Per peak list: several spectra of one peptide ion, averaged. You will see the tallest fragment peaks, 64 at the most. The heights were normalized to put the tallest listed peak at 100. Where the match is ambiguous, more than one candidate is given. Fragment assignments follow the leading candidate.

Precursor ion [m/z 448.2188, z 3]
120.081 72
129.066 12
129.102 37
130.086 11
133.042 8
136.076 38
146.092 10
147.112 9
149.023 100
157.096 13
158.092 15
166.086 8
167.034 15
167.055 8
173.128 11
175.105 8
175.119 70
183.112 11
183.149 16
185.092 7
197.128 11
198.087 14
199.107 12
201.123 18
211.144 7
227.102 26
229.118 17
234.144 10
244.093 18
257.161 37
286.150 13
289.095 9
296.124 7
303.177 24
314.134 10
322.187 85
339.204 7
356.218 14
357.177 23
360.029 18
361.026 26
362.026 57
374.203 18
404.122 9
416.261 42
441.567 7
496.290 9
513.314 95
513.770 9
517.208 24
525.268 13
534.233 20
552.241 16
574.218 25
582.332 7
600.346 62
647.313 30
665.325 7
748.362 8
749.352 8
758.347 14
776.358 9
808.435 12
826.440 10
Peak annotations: y1 at 175.119, y2 at 303.177, y3 at 416.261, y4 at 513.314, y4^2 at 257.161, y5 at 600.346, y7 at 826.440, b2 at 229.118, b3 at 357.177, b4 at 517.208, y1-NH3 at 158.092, y2-NH3 at 286.150, y4-NH3 at 496.290, y5-H2O at 582.332, y7-H2O at 808.435, a2 at 201.123, PES-H2O internal at 296.124, PES internal at 314.134, PLQ internal at 339.204, DQC(+57.02) internal at 404.122, imm. C(cam) at 133.042
Likeliest peptide: LDQC(+57.02)PESPLQR
Probability: 0.99
Modified residues: carbamidomethylation on C4 | Elemental formula: C55H91N17O20S | Calculated monoisotopic mass: 1341.6347 Da | Explained intensity: 37% | From protein: Keratinocyte proline-rich protein (KPRP, Q5T749)

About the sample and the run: The sample was sourced from Homo sapiens. Fragmentation technique: HCD.